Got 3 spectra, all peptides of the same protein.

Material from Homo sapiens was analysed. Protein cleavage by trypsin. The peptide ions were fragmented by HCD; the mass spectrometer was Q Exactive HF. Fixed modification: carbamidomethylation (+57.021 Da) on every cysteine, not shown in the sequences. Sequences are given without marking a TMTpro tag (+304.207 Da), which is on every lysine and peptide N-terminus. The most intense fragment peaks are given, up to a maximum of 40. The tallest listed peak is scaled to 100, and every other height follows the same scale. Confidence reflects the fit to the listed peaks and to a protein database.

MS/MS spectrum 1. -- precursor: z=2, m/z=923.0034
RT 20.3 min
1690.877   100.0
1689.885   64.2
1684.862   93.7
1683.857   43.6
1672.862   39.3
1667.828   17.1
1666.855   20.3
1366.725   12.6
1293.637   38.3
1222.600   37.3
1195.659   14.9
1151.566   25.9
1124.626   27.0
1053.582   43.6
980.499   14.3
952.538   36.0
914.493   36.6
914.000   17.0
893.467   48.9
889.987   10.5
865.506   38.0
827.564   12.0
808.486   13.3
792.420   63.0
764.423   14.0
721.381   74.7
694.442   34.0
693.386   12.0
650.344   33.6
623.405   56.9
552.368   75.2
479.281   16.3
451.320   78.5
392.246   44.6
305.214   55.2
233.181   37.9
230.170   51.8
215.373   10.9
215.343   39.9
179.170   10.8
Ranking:
- SSGNAATSGNAATK (confident, 99%)
Explained peaks: y1 +K (451.320); y2 +T (552.368); y3 +A (623.405); y4 +A (694.442); y5 +N (808.486); y6 +G (865.506); y7 +S (952.538); y8 +T (1053.582); y9 +A (1124.626); y10 +A (1195.659); y12 +GN (1366.725); b1 +S (392.246); b2 +S (479.281); b4 +GN (650.344); b5 +A (721.381); b6 +A (792.420); b7 +T (893.467); b8 +S (980.499); b10 +GN (1151.566); b11 +A (1222.600); b12 +A (1293.637); a5 (693.386); a6 (764.423); precursor-H2O(2+) (914.000); precursor-NH3(2+) (914.493); whole tag (305.214)

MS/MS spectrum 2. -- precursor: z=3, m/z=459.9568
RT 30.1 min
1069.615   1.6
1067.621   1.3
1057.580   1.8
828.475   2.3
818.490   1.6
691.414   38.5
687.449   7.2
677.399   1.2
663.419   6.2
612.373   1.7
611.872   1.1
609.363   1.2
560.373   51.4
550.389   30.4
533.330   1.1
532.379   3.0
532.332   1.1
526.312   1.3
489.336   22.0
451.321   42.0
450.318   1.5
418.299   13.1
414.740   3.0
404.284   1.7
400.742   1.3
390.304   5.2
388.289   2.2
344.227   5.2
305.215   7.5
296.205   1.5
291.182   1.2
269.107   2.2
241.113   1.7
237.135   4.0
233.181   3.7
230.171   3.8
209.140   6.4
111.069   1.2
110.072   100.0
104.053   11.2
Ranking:
- IAAMHVK (confident, 99%)
Explained peaks: y1 +K (451.321); y2 +V (550.389); y3 +H (687.449); y3(2+) (344.227); y4 +M (818.490); b1 +I (418.299); b2 +A (489.336); b3 +A (560.373); b4 +M (691.414); b5 +H (828.475); b5(2+) (414.740); a1 (390.304); a3 (532.379); a4 (663.419); HV-CO internal (209.140); HV internal (237.135); MH-CO internal (241.113); MH internal (269.107); Imm-M (104.053); Imm-H (110.072); whole tag (305.215)

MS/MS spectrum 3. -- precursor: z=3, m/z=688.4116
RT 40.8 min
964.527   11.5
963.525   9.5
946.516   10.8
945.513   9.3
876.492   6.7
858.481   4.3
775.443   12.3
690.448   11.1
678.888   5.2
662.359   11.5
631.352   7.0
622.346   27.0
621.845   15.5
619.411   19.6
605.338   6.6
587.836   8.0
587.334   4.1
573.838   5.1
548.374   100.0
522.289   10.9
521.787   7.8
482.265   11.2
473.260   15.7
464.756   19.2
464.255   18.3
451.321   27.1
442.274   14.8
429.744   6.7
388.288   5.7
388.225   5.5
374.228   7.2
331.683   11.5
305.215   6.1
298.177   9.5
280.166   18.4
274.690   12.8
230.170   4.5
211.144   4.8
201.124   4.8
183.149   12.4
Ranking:
- HYGITSPISLAAPK (confident, 99%)
Explained peaks: y1 +K (451.321); y2 +P (548.374); y2(2+) (274.690); y3 +A (619.411); y4 +A (690.448); b1 +H (442.274); b2 +Y (605.338); b3 +G (662.359); b3(2+) (331.683); b4 +I (775.443); b4(2+) (388.225); b5 +T (876.492); b6 +S (963.525); b6(2+) (482.265); b8(2+) +PI (587.334); b5-H2O (858.481); b5-H2O(2+) (429.744); b6-H2O (945.513); b6-H2O(2+) (473.260); b7-H2O(2+) (521.787); b9-H2O(2+) (621.845); PI-CO internal (183.149); IS internal (201.124); PI internal (211.144); SPI-H2O internal (280.166); SPI internal (298.177); whole tag (305.215); b6-H2O 13C (946.516); b6 13C (964.527)

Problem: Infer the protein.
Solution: Poly(A) polymerase alpha (PAPOLA, P51003).

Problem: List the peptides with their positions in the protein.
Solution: HYGITSPISLAAPK (19-32), IAAMHVK (483-489), SSGNAATSGNAATK (628-641).

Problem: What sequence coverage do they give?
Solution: Out of 745 residues, 35; that is 5%.